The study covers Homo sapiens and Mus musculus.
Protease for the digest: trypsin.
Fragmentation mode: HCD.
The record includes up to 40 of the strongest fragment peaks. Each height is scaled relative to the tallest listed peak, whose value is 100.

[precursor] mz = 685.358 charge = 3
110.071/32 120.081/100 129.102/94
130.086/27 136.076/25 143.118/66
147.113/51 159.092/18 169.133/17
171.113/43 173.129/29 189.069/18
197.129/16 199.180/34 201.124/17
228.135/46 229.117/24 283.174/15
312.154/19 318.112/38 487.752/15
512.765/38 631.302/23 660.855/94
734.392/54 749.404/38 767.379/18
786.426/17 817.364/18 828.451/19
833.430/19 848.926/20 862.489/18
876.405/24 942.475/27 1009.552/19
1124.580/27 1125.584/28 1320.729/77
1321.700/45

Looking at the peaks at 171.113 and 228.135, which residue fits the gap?
The gap is 57.022, which matches glycine (G), residue mass 57.021.

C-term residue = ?
K, that is, lysine.

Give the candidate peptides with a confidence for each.
GLGMEVFPVDFIYRPWK
Confidence: 99%
Lower-ranked matches: none

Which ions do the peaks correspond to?
147.11 y1, 749.40 y5, 862.49 y6, 1009.55 y7, 1124.58 y8, 1320.73 y10, 660.86 y10++, 734.39 y11++, 942.48 y15++, 171.11 b2, 228.14 b3, 129.10 y1-H2O, 130.09 y1-NH3, 143.12 a2, 169.13 int(PV-CO), 189.07 int(GM), 197.13 int(PV), 201.12 int(EV-CO), 229.12 int(EV), 312.15 int(PVD), 318.11 int(GME), 120.08 F immonium, 136.08 Y immonium, 159.09 W immonium, 1125.58 y8 isotope